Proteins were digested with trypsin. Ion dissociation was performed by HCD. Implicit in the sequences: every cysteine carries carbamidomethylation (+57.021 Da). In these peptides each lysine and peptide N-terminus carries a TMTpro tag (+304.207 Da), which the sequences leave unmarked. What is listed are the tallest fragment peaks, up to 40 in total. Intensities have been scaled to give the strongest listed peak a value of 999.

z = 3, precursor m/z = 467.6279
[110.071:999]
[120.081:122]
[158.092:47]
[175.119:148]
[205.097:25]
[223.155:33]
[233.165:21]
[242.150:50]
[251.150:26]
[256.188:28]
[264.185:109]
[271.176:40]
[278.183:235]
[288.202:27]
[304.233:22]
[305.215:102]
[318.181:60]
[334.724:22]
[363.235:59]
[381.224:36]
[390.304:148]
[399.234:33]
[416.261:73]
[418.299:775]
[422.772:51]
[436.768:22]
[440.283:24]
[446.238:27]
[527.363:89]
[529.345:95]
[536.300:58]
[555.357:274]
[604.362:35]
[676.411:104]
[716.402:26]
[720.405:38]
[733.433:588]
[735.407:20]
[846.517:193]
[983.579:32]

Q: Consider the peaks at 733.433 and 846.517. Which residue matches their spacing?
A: The gap is 113.084, which matches leucine or isoleucine (L/I), residue mass 113.084.

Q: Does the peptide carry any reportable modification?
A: No, nothing to report.

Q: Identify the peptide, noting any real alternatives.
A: LHLGFIQIR (confidence 0.99)

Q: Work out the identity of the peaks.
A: H immonium at 110.071; F immonium at 120.081; y1-NH3 at 158.092; y1 at 175.119; int GF at 205.097; int HL-CO at 223.155; int IQ at 242.150; int HL at 251.150; y2-NH3 at 271.176; b2 2+ at 278.183; y2 at 288.202; tag ion at 305.215; int LGF at 318.181; b3 2+ at 334.724; b4 2+ at 363.235; a1 at 390.304; y3-NH3 at 399.234; y3 at 416.261; b1 at 418.299; b5 2+ at 436.768; int GFIQ at 446.238; a2 at 527.363; y4 at 529.345; b2 at 555.357; y5 at 676.411; y6-NH3 at 716.402; y6 at 733.433; y7 at 846.517; y8 at 983.579